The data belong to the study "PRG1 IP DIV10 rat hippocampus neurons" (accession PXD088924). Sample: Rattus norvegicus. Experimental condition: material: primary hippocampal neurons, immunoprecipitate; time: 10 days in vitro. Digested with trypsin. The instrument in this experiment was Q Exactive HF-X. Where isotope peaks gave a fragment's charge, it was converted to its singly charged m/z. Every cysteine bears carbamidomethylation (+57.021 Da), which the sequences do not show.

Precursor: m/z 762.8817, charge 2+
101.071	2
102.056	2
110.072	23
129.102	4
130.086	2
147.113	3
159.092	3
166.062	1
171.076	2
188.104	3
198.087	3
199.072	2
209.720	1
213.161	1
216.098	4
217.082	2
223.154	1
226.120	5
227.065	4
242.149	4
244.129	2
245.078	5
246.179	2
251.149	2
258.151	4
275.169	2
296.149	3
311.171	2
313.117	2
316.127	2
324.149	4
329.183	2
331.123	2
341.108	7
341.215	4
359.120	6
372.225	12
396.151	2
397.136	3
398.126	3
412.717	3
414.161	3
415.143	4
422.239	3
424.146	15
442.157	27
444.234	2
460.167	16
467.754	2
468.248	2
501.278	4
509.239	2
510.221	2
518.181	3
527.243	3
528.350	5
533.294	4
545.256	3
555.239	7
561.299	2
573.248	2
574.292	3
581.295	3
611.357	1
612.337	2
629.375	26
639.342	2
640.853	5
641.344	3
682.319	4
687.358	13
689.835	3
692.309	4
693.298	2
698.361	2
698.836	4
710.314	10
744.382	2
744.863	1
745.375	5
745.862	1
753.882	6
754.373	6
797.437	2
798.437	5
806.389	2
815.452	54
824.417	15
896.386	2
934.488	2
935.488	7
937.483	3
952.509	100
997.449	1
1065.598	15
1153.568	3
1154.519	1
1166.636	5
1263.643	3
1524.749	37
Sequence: EDNTIHWTRPQK
How sure: 99%
Modifications: none; Calculated mass: 1523.7481 Da; Precursor error: +0.5 ppm; Share of listed intensity explained: 76%; Bonds covered: 11 of 11; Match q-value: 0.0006; From protein: Alpha-2-macroglobulin (A2M, Q7SIH1); Protein positions: 1214-1225; Species: Bos taurus; Precursor neutral mass: 1523.749 Da
Fragment matches: 101.071 (imm. Q), 102.056 (a1), 110.072 (imm. H), 129.102 (y1-H2O), 130.086 (y1-NH3), 147.113 (y1), 159.092 (imm. W), 188.104 (internal-NT-CO), 198.087 (internal-NT-H2O), 216.098 (internal-NT), 217.082 (a2), 223.154 (internal-IH-CO), 226.120 (internal-PQ), 227.065 (b2-H2O), 245.078 (b2), 251.149 (internal-IH), 275.169 (y2), 311.171 (internal-NTI-H2O), 329.183 (internal-NTI), 331.123 (a3), 341.108 (b3-H2O), 359.120 (b3), 372.225 (y3), 442.157 (b4-H2O), 444.234 (internal-WTR), 460.167 (b4), 467.754 (y7-H2O(2+)), 468.248 (y7-NH3(2+)), 533.294 (y8(2+)), 545.256 (a5), 555.239 (b5-H2O), 573.248 (b5), 581.295 (internal-HWTR), 611.357 (y5-H2O), 612.337 (y5-NH3), 629.375 (y5), 640.853 (y10(2+)), 682.319 (a6), 689.835 (b11(2+)), 692.309 (b6-H2O), 698.361 (y11(2+)), 710.314 (b6), 753.882 (parent-H2O(2+)), 754.373 (parent-NH3(2+)), 797.437 (y6-H2O), 798.437 (y6-NH3), 815.452 (y6), 896.386 (b7), 934.488 (y7-H2O), 935.488 (y7-NH3), 952.509 (y7), 997.449 (b8), 1065.598 (y8), 1166.636 (y9), 1263.643 (y10-NH3), 1524.749 (parent)